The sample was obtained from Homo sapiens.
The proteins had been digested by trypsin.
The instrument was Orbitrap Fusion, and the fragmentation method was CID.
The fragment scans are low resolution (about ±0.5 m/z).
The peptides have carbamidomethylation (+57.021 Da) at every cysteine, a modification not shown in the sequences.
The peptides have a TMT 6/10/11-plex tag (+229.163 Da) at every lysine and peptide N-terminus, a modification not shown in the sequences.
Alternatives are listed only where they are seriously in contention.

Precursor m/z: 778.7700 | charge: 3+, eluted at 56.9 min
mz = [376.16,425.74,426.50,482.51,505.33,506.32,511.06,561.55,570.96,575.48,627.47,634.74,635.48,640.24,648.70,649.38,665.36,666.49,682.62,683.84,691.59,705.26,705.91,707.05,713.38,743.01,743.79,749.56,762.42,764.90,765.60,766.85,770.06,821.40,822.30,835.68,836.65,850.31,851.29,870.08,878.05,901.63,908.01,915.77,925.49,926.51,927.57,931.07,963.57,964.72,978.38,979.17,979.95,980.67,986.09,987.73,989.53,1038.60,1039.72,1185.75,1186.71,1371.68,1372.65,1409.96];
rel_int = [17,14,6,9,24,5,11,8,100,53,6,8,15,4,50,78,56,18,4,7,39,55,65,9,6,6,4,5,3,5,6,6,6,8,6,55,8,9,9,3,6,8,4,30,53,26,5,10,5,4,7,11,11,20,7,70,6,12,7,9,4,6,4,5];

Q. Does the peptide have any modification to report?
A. No.

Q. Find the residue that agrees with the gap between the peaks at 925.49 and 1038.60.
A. Subtraction gives 113.11, which matches the residue mass of leucine or isoleucine (L/I) (113.08).

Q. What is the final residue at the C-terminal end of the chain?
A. Lysine (K).

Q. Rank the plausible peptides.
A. LLQEHLGEFIFLCEK (firm, 99%)

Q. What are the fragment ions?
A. 376.16 (y1), 425.74 (b5++), 482.51 (b6++), 505.33 (y2), 506.32 (y2 isotope), 511.06 (b7++), 575.48 (b8++), 648.70 (b9++), 665.36 (y3), 666.49 (y3 isotope), 705.26 (b10++), 713.38 (b4), 743.01 (y10++), 770.06 (b11-H2O++), 835.68 (b12++), 915.77 (b13++), 925.49 (y5), 926.51 (y5 isotope), 931.07 (y13-H2O++), 963.57 (b6), 1038.60 (y6), 1039.72 (y6 isotope), 1185.75 (y7), 1186.71 (y7 isotope), 1371.68 (y9), 1372.65 (y9 isotope)

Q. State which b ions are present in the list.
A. b4, b5, b6, b7, b8, b9, b10, b12 and b13.